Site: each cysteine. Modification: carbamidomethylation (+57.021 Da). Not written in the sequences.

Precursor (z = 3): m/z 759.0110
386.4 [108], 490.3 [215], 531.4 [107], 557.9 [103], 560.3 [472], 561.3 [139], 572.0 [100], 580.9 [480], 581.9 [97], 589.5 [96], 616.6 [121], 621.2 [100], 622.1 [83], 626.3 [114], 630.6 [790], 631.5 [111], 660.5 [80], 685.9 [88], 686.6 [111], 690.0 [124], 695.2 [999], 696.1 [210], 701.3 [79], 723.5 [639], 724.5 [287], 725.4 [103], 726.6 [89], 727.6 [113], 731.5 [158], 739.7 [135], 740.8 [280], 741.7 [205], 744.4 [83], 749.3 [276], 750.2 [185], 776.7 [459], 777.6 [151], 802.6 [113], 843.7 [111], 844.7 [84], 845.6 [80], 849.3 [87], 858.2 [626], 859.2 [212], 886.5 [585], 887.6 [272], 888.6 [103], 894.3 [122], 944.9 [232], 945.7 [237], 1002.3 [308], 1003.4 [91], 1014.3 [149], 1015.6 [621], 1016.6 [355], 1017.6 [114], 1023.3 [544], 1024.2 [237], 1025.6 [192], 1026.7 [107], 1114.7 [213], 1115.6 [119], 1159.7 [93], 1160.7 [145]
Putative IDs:
#1 ATATVPDSSGGGGGGSGASQ[-17.0265]TGAANTR 0.30
Observed mass: 2274.011 Da
Peak labels:
  580.9 y13²⁺
  589.5 y6
  630.6 b16²⁺
  695.2 y17²⁺
  723.5 y18²⁺
  1160.7 y13

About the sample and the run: Sample: Homo sapiens. Sample details: material: carotid atherosclerotic plaque tissue; clinical group: carotid atherosclerosis; method: SDS-PAGE in-gel tryptic digest, label-free LC-MS/MS; fraction: gel band 3. The digest was prepared with trypsin. Fragmentation method: CID. MS2 resolution: low (0.5 m/z tolerance).